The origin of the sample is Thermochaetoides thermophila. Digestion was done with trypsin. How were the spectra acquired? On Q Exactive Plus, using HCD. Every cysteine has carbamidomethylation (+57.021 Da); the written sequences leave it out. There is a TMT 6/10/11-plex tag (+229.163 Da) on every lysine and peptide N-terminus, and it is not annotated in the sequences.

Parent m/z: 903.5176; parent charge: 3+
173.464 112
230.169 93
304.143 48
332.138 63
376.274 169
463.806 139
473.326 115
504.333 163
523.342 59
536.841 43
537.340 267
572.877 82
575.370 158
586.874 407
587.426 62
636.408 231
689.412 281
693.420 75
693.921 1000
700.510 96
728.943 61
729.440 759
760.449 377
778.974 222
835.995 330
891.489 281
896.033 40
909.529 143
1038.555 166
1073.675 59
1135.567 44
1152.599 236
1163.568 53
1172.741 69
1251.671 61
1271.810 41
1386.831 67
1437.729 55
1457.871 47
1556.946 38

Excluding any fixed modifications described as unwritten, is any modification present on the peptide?
None.

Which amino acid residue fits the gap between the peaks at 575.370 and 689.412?
Measured gap 114.042 versus residue mass 114.043: a match to asparagine (N).

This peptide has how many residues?
It has 18 residues.

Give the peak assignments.
376.274 is y1, 504.333 is y2, 575.370 is y3, 689.412 is y4, 760.449 is y5, 891.489 is y6, 1038.555 is y7, 1152.599 is y8, 1251.671 is y9, 1437.729 is y11, 587.426 is b1, 700.510 is b2, 463.806 is b4++, 1073.675 is b5, 537.340 is b5++, 1172.741 is b6, 586.874 is b6++, 1271.810 is b7, 636.408 is b7++, 1386.831 is b8, 693.921 is b8++, 1457.871 is b9, 729.440 is b9++, 1556.946 is b10, 778.974 is b10++, 835.995 is b11++, 909.529 is b12++, 1135.567 is y8-NH3, 230.169 is cleaved tag

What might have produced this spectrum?
KLPEFVVDAVNFMANAQK
Assignment confidence: very high

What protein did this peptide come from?
Adenylosuccinate synthetase (CTHT_0026290, G0S6I0, Chaetomium thermophilum), residues 193 to 210.